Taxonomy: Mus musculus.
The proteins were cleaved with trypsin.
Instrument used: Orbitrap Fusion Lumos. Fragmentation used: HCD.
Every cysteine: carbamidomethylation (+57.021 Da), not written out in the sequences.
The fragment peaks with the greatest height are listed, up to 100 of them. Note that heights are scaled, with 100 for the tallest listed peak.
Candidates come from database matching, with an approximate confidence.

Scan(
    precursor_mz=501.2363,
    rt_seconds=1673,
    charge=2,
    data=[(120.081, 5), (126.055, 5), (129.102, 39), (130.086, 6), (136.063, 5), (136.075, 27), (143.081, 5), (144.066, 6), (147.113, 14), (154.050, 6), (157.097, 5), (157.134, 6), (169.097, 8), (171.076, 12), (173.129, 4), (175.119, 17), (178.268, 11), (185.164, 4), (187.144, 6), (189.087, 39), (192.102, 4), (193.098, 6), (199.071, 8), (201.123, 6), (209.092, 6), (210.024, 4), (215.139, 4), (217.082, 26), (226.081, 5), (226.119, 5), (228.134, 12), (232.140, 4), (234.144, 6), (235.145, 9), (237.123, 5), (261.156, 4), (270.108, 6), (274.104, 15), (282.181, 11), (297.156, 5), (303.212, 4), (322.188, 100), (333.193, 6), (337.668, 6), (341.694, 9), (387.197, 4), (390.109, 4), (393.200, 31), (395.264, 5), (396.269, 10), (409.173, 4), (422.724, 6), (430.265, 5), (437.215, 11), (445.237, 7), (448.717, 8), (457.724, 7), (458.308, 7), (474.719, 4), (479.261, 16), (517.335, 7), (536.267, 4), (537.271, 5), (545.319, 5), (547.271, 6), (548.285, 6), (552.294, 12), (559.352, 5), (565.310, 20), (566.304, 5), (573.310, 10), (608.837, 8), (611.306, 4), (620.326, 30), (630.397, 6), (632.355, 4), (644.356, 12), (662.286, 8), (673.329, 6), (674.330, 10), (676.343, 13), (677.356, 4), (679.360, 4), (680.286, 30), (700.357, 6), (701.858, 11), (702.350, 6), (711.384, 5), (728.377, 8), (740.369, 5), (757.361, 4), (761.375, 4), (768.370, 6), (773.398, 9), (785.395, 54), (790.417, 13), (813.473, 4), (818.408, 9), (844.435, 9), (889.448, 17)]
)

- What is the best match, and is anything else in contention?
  {"SEGYKDFR": "very high, 99%"}

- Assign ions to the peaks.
  y1 at 175.119, y2 at 322.188, y3 at 437.215, y4 at 565.310, y5 at 728.377, y6 at 785.395, y6^2 at 393.200, y7^2 at 457.724, b2 at 217.082, b3 at 274.104, b6 at 680.286, y4-NH3 at 548.285, y6-NH3 at 768.370, y7-H2O^2 at 448.717, b2-H2O at 199.071, a2 at 189.087, imm F at 120.081, imm Y at 136.075

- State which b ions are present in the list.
  b2, b3 and b6.

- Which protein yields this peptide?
  Cytidine deaminase (Cda, P56389), residues 76 to 83.

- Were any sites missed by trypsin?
  1 altogether: after K5.

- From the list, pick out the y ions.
  y1, y2, y3, y4, y5, y6 and y7.